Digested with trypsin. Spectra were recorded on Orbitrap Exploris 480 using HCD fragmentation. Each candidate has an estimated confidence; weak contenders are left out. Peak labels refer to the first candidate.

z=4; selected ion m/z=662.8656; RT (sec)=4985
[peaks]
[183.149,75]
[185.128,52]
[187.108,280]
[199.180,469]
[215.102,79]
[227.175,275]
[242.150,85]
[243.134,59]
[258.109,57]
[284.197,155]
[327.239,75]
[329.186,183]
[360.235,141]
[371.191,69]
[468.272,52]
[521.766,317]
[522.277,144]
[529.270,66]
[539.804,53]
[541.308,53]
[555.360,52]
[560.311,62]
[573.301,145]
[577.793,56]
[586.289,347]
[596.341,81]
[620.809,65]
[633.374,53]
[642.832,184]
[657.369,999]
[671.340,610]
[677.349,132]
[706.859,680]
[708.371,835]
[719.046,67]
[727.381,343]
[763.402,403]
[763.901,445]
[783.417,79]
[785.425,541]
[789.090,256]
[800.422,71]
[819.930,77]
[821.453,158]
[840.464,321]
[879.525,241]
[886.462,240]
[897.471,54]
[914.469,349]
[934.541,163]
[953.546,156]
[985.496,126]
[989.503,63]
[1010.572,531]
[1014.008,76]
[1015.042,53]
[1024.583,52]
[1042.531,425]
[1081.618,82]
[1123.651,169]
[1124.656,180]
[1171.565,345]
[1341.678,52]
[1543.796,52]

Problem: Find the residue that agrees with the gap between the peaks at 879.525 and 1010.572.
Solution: Peak-to-peak difference 131.047; matches methionine (M), residue mass 131.040.

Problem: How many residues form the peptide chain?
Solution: Residues: 26.

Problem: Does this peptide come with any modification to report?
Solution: Negative.

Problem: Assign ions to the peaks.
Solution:
y3: 360.235
y5: 560.311
y6: 657.369
y6^2+: 329.186
y8: 785.425
y9: 914.469
y10: 985.496
y11: 1042.531
y11^2+: 521.766
y12: 1171.565
y12^2+: 586.289
y13^2+: 642.832
y14: 1341.678
y14^2+: 671.340
y15^2+: 706.859
y16^2+: 763.402
y20^2+: 1014.008
y21^3+: 719.046
y23^3+: 789.090
b3: 284.197
b8: 879.525
b9: 1010.572
b10: 1123.651
int LA: 185.128
int IL-CO: 199.180
int IL: 227.175
int LAG: 242.150
int IE: 243.134
int EQ: 258.109
int AGIE: 371.191
int PLKEQ: 596.341
int PLKEQM: 727.381
y16^2+ 13C: 763.901
b10 13C: 1124.656

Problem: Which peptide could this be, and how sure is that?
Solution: LGIPLKEQMILAGIEGAEGAPAEGRK, probability 99%

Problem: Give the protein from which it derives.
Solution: Iron-regulated ABC transporter membrane component SufB (Pden_3964, A1B936), residues 126 to 151.

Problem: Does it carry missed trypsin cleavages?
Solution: 2 missed: after K6 and R25.

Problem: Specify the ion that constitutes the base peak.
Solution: The ion y6 accounts for m/z 657.369: the last 6 residues (PAEGRK), charge 1+.